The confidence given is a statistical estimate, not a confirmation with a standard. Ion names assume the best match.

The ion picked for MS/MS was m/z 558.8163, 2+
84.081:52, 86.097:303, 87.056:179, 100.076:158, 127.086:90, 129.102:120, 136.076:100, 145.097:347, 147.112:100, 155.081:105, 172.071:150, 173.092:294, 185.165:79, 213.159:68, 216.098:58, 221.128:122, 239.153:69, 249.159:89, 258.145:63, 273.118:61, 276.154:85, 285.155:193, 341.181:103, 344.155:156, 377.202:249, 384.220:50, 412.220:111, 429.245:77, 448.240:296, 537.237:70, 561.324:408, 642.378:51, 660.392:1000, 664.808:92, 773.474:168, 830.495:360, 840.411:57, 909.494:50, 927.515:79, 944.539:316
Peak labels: 147.112 [y1], 276.154 [y2], 377.202 [y3], 448.240 [y4], 561.324 [y5], 660.392 [y6], 773.474 [y7], 830.495 [y8], 944.539 [y9], 173.092 [b2], 344.155 [b4], 129.102 [y1-H2O], 258.145 [y2-H2O], 642.378 [y6-H2O], 927.515 [y9-NH3], 155.081 [b2-H2O], 145.097 [a2], 172.071 [internal-NG], 185.165 [internal-IV-CO], 213.159 [internal-IV], 216.098 [internal-TN], 273.118 [internal-TNG], 285.155 [internal-NGI], 384.220 [internal-NGIV], 84.081 [immonium K-NH3], 86.097 [immonium L/I], 87.056 [immonium N]
Assignment: ATNGIVLATEK
Confidence: near certain
Modified residues: none; Calculated mass: 1115.6186 Da; Mass error: -0.5 ppm; Explained intensity: 82%; Bonds covered: 9 of 10; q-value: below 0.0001; Protein's organism: Sordaria macrospora; Order not shown by the fragments: A1-T2

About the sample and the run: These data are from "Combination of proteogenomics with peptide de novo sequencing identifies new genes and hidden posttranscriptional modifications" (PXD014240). Sample from Sordaria macrospora. Conditions of this sample: strain: R19027 (wild type); genotype: wild type; genome: PRJNA391581; material: mycelium; time: 7 days; medium: BMM liquid medium; method: trypsin digestion, pH 8. Protease used: trypsin.